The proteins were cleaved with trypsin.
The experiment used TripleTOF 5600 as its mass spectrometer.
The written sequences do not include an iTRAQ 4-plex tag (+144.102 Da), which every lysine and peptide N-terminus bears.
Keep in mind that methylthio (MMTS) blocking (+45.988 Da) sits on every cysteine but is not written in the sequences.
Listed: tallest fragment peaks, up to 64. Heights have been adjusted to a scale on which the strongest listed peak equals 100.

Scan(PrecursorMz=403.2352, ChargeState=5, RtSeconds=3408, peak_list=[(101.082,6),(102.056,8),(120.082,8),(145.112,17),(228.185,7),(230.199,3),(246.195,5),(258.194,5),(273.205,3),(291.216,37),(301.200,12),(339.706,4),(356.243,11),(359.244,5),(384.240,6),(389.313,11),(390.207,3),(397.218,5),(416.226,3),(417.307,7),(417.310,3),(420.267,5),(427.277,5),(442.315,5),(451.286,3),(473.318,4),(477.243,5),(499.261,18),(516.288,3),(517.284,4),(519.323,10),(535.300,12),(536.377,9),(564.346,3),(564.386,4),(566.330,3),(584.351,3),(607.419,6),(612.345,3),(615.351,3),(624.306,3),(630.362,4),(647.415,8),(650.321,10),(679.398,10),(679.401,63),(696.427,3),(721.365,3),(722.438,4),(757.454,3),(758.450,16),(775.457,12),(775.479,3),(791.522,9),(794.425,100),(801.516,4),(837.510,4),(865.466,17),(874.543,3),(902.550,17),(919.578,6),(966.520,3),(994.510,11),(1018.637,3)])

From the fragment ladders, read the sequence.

The uncharged mass of the precursor at m/z 403.2352 (5+) is 2011.140 Da.

We read the y series from the C-terminus, starting from water plus a proton (19.018):
y1 291.216: +272.198 = K(+144.10)
y3 519.323: +228.107 = maybe D + L/I, or E + V, or M + P; order not shown
y4 791.522: +272.199 = K(+144.10)
y5 919.578: +128.056 = Q
y6 1018.637: +99.059 = V
Between the last y ion and the whole peptide (MH+): 993.51 = a gap, not read here

b series, read from the N-terminus, beginning at a proton (1.007):
b1 417.307: +416.300 = K(+144.10) with the terminal +144.10
b3 679.401: +262.094 = maybe C(+45.99) + L/I, or D + F, or M + M; order not shown
b4 794.425: +115.024 = D
b5 865.466: +71.041 = A
b6 994.510: +129.044 = E

So far the sequence reads K<262.094>DAEVQK<228.107>K, with masses in place of the unread parts.

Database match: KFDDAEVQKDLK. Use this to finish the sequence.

Gap 262.094 -> FD (262.095)
Gap 228.107 -> DL (228.111)
Total: 2011.144 Da calculated, 2011.140 Da from the precursor.

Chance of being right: 0.99
Peak assignments: immonium E 102.06, immonium F 120.08, y1-H2O 273.21, y1 291.22, a1 389.31, b1 417.31, y5-H2O^2 451.29, internal-QKD 516.29, y3 519.32, a2 536.38, b3 679.40, y4 791.52, b4 794.43, b5 865.47, y5-NH3 902.55, y5 919.58, b6 994.51, y6 1018.64